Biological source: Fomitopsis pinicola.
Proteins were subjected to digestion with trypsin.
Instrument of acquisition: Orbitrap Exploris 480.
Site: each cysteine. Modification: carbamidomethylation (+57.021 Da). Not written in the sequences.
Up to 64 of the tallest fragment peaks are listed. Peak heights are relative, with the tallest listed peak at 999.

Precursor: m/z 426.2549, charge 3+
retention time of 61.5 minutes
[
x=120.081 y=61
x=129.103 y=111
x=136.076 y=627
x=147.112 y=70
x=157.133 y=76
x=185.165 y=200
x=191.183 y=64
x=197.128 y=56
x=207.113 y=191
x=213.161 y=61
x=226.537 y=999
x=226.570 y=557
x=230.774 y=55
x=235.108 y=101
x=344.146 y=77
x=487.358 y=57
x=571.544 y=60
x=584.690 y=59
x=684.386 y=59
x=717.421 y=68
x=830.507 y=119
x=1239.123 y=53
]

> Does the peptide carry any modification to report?
No, none.

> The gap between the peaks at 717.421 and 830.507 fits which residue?
Subtraction gives 113.086, which matches the residue mass of leucine or isoleucine (L/I) (113.084).

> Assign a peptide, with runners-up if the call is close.
YALVLDDLKVK - firm, 99%

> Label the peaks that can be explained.
Y immonium at 136.076, a2 at 207.113, y7 at 830.507, y1-H2O at 129.103, b2 at 235.108, LDD internal at 344.146, y1 at 147.112, y6 at 717.421, y4 at 487.358

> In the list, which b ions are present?
b2.

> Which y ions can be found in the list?
y1, y4, y6 and y7.